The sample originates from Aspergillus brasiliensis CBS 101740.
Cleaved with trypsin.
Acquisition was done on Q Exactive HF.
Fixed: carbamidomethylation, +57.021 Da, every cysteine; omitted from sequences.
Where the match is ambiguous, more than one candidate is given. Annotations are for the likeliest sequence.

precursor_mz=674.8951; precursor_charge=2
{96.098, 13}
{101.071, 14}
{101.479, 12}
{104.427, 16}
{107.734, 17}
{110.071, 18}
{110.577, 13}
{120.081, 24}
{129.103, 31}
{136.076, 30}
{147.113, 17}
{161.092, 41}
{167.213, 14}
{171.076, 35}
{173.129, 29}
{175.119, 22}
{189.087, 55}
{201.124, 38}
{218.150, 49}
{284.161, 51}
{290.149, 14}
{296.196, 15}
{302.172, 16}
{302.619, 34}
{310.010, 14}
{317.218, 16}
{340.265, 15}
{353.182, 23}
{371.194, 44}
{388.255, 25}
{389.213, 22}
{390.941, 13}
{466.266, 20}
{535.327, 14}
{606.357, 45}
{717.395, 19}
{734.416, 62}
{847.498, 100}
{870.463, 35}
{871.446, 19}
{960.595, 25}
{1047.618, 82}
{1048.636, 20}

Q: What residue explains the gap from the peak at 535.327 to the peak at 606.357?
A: Peak-to-peak difference 71.030; matches alanine (A), residue mass 71.037.

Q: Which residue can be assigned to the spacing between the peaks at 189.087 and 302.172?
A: The separation is 113.085, consistent with leucine or isoleucine (L/I) at residue mass 113.084.

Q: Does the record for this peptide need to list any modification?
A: No.

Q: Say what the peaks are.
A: imm Q at 101.071 | imm F at 120.081 | y1-H2O at 129.103 | y1 at 147.113 | a2 at 161.092 | b2-H2O at 171.076 | b2 at 189.087 | y2-NH3 at 201.124 | y2 at 218.150 | b3-H2O at 284.161 | internal-AFA at 290.149 | b3 at 302.172 | y3 at 317.218 | b4-H2O at 371.194 | y4 at 388.255 | y5 at 535.327 | y6 at 606.357 | y7-NH3 at 717.395 | y7 at 734.416 | y8 at 847.498 | y9 at 960.595 | y10 at 1047.618

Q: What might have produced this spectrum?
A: TSLSLIQAFAVAK
Chance of being right: 0.99

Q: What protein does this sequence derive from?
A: D-lactate dehydratase (ASPBRDRAFT_55425, A0A1L9UKH0), residues 115 to 127.

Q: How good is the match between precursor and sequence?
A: We calculate m/z 674.8954, so the error is -0.4 ppm.